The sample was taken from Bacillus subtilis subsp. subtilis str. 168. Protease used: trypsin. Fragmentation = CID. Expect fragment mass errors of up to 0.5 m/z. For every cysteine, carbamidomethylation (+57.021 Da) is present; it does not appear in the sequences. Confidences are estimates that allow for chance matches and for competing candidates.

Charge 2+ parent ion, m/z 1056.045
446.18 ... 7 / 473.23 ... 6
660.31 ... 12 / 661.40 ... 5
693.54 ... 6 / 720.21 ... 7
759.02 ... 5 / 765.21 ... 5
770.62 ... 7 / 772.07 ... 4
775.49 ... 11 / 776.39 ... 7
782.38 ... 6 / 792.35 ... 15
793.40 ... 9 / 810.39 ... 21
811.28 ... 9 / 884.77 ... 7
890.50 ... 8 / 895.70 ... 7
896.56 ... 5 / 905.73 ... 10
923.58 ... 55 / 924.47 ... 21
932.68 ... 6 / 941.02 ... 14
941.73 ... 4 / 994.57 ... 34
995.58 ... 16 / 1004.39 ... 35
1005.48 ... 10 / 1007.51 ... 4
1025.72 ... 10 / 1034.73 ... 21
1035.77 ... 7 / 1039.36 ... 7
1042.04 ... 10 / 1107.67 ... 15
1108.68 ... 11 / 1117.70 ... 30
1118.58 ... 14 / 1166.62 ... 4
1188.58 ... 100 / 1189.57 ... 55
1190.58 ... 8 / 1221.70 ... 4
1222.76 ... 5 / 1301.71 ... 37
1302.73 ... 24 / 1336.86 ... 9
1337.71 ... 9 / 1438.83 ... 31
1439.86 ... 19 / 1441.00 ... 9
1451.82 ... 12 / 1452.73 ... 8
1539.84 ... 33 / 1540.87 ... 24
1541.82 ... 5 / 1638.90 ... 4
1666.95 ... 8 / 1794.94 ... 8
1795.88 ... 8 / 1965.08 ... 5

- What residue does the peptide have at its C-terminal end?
  K, that is, lysine.

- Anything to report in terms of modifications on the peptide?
  The answer is no.

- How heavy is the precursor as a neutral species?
  M = (m/z − 1.00728) × 2 = 2110.075 Da.

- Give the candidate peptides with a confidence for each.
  {"TELEVTHIAINDDTIEGLK": "99%"}

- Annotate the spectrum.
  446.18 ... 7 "y4" / 473.23 ... 6 "b4"
660.31 ... 12 "y6" / 661.40 ... 5 "y6 13C"
693.54 ... 6 "none" / 720.21 ... 7 "y13 2+"
759.02 ... 5 "none" / 765.21 ... 5 "none"
770.62 ... 7 "y14 2+" / 772.07 ... 4 "none"
775.49 ... 11 "y7" / 776.39 ... 7 "y7 13C"
782.38 ... 6 "a7" / 792.35 ... 15 "b7-H2O"
793.40 ... 9 "b7-H2O 13C" / 810.39 ... 21 "b7"
811.28 ... 9 "b7 13C" / 884.77 ... 7 "y16 2+"
890.50 ... 8 "y8" / 895.70 ... 7 "a8"
896.56 ... 5 "none" / 905.73 ... 10 "b8-H2O"
923.58 ... 55 "b8" / 924.47 ... 21 "b8 13C"
932.68 ... 6 "none" / 941.02 ... 14 "y17 2+"
941.73 ... 4 "none" / 994.57 ... 34 "b9"
995.58 ... 16 "b9 13C" / 1004.39 ... 35 "y9"
1005.48 ... 10 "y9 13C" / 1007.51 ... 4 "none"
1025.72 ... 10 "none" / 1034.73 ... 21 "none"
1035.77 ... 7 "none" / 1039.36 ... 7 "none"
1042.04 ... 10 "none" / 1107.67 ... 15 "b10"
1108.68 ... 11 "b10 13C" / 1117.70 ... 30 "y10"
1118.58 ... 14 "y10 13C" / 1166.62 ... 4 "none"
1188.58 ... 100 "y11" / 1189.57 ... 55 "y11 13C"
1190.58 ... 8 "none" / 1221.70 ... 4 "b11"
1222.76 ... 5 "none" / 1301.71 ... 37 "y12"
1302.73 ... 24 "y12 13C" / 1336.86 ... 9 "b12"
1337.71 ... 9 "b12 13C" / 1438.83 ... 31 "y13"
1439.86 ... 19 "y13 13C" / 1441.00 ... 9 "none"
1451.82 ... 12 "b13" / 1452.73 ... 8 "b13 13C"
1539.84 ... 33 "y14" / 1540.87 ... 24 "y14 13C"
1541.82 ... 5 "none" / 1638.90 ... 4 "y15"
1666.95 ... 8 "none" / 1794.94 ... 8 "b16"
1795.88 ... 8 "b16 13C" / 1965.08 ... 5 "b18"

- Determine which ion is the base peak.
  m/z 1188.58 is y11: the last 11 residues (AINDDTIEGLK), charge 1+.

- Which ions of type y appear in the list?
  y4, y6, y7, y8, y9, y10, y11, y12, y13, y14, y15, y16 and y17.

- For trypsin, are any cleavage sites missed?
  Zero.